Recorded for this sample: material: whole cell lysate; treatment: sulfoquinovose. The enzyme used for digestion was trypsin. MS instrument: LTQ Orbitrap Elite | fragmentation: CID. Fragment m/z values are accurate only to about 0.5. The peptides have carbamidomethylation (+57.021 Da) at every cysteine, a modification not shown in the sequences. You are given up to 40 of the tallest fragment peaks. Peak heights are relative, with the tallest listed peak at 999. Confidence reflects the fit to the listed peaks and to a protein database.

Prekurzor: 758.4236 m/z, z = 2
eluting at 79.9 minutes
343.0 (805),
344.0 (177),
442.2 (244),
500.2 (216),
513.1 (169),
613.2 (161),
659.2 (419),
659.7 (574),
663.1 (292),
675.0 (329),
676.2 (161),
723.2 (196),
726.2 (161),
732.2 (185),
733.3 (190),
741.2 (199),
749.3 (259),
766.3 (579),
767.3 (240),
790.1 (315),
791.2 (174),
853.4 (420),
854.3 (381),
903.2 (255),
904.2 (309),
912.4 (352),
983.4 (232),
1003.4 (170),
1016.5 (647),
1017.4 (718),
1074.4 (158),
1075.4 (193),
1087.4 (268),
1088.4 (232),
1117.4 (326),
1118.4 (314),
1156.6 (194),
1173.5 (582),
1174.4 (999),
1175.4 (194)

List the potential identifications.
DLSLAYSPGVAVPVK (confident, 99%)

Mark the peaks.
343.0 is y3+, 442.2 is y4+, 500.2 is b5+, 513.1 is y5+, 663.1 is b6+, 732.2 is b7-H2O+, 766.3 is y8+, 767.3 is y8+ M+1, 853.4 is y9+, 904.2 is b9+, 1003.4 is b10+, 1016.5 is y10+, 1074.4 is b11+, 1087.4 is y11+, 1088.4 is y11+ M+1, 1173.5 is b12+

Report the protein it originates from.
NADP-dependent malic enzyme (A4A59_000180, A0ACD5F502, Rhizobium leguminosarum), residues 44 to 58; the same sequence is also encoded elsewhere (other genes: 19).

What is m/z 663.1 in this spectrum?
The signal at m/z 663.1 is annotated b6+: the first 6 residues (DLSLAY), charge 1+.

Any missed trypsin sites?
None present.

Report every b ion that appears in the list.
b5, b6, b9, b10, b11 and b12.